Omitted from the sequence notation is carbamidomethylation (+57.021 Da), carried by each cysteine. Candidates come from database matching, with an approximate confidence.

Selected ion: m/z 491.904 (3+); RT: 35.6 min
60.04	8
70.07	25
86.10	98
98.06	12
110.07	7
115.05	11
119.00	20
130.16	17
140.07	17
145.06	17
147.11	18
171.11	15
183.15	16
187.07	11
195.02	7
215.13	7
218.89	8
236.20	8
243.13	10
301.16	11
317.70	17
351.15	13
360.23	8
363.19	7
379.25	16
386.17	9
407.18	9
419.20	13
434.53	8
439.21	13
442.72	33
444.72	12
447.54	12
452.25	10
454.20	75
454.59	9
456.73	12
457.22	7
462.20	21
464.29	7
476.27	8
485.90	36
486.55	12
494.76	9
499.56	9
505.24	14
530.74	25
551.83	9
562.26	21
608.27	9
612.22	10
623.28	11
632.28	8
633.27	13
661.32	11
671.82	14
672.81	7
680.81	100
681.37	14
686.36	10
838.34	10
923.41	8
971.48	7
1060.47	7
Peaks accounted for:
  505.24 y5
  562.26 y6
  661.32 y7
  632.28 y12²⁺
  680.81 y13²⁺
  454.20 y13³⁺
  407.18 b7²⁺
  623.28 y12-H2O²⁺
  485.90 p-H2O³⁺
  439.21 int(PGFH)
  70.07 imm P
  86.10 imm L/I
  110.07 imm H
Putative peptide: LPGFHTCVGSGGER
Certainty: 0.90
Calculated monoisotopic mass: 1472.6830 Da | Matched intensity: 41% | Bonds covered: 5 of 13 | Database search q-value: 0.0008 | Measured neutral mass: 1472.690 Da

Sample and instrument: Organism(s): Morus alba. The sample: material: suspension culture cells; extract: total protein, phenol extraction, tryptic digest. Enzyme: trypsin. Fragment spectra were generated by CID and measured on 6550 iFunnel Q-TOF LC/MS.